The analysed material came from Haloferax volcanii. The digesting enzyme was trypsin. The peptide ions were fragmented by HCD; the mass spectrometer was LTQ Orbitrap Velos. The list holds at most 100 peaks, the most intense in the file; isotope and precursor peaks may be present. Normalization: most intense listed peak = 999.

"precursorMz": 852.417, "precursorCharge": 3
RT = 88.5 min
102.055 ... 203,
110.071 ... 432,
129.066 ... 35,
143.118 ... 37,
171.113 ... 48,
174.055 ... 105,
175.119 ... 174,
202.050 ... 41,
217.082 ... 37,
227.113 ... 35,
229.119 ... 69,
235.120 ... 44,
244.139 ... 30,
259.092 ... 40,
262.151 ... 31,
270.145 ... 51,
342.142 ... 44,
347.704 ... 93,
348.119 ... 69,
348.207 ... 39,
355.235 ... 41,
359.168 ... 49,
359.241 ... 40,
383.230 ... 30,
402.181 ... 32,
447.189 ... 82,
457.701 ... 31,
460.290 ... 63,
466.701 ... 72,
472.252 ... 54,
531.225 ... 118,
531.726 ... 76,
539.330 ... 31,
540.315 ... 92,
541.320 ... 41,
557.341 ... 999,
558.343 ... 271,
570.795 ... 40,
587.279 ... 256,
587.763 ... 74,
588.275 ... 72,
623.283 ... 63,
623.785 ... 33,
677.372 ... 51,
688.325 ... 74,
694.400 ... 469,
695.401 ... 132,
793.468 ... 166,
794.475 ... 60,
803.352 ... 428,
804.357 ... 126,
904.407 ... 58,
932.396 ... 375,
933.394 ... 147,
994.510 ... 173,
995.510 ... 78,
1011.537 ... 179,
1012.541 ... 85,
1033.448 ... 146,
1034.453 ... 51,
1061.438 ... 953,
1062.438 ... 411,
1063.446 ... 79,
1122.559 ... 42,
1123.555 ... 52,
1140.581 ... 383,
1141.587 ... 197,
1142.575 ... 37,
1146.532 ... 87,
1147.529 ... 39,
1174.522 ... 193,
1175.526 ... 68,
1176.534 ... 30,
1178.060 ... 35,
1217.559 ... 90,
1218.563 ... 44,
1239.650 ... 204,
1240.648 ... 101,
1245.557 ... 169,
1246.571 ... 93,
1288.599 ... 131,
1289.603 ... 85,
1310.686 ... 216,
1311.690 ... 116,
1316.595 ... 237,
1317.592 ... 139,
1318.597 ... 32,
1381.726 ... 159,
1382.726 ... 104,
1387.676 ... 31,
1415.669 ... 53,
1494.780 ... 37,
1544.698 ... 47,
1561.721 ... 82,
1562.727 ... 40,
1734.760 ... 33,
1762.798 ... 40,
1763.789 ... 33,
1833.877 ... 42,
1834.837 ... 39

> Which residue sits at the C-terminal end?
Arginine [R].

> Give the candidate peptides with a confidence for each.
SRDIDTDEELAAVEW(diox)VHPTAIR (fairly confident, 90%)

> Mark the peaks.
175.119: y(1) | 359.241: y(3) | 460.290: y(4) | 557.341: y(5) | 694.400: y(6) | 347.704: y(6) 2+ | 793.468: y(7) | 1011.537: y(8) | 1140.581: y(9) | 570.795: y(9) 2+ | 1239.650: y(10) | 1310.686: y(11) | 1381.726: y(12) | 244.139: b(2) | 359.168: b(3) | 472.252: b(4) | 587.279: b(5) | 688.325: b(6) | 803.352: b(7) | 402.181: b(7) 2+ | 932.396: b(8) | 466.701: b(8) 2+ | 1061.438: b(9) | 531.225: b(9) 2+ | 1174.522: b(10) | 587.763: b(10) 2+ | 1245.557: b(11) | 623.283: b(11) 2+ | 1316.595: b(12) | 1415.669: b(13) | 1544.698: b(14) | 539.330: y(5)-H2O | 540.315: y(5)-NH3 | 677.372: y(6)-NH3 | 994.510: y(8)-NH3 | 1122.559: y(9)-H2O | 1123.555: y(9)-NH3 | 227.113: b(2)-NH3 | 342.142: b(3)-NH3 | 457.701: b(8)-H2O 2+ | 904.407: a(8) | 1033.448: a(9) | 1146.532: a(10) | 1217.559: a(11) | 1288.599: a(12) | 1387.676: a(13) | 143.118: internal AV-CO | 171.113: internal AV | 217.082: internal DT | 229.119: internal DI | 235.120: internal HP | 259.092: internal EE | 270.145: internal PTA | 348.119: internal EW(diox) | 355.235: internal LAAV | 383.230: internal PTAI | 447.189: internal VEW(diox) | 102.055: immonium E | 110.071: immonium H | 348.207: y(6) 2+ iso1 | 531.726: b(9) 2+ iso1 | 541.320: y(5)-NH3 iso1 | 558.343: y(5) iso1 | 623.785: b(11) 2+ iso1 | 695.401: y(6) iso1 | 794.475: y(7) iso1 | 804.357: b(7) iso1 | 933.394: b(8) iso1 | 995.510: y(8)-NH3 iso1 | 1012.541: y(8) iso1 | 1034.453: a(9) iso1 | 1062.438: b(9) iso1 | 1063.446: b(9) iso2 | 1141.587: y(9) iso1 | 1147.529: a(10) iso1 | 1175.526: b(10) iso1 | 1176.534: b(10) iso2 | 1218.563: a(11) iso1 | 1240.648: y(10) iso1 | 1246.571: b(11) iso1 | 1289.603: a(12) iso1 | 1311.690: y(11) iso1 | 1317.592: b(12) iso1 | 1318.597: b(12) iso2 | 1382.726: y(12) iso1

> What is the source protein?
NUDIX domain-containing protein (JK351_12485, A0A8T5C3S2), residues 93 to 114.

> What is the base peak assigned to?
m/z 557.341 = y(5); the last 5 residues (PTAIR), charge 1+.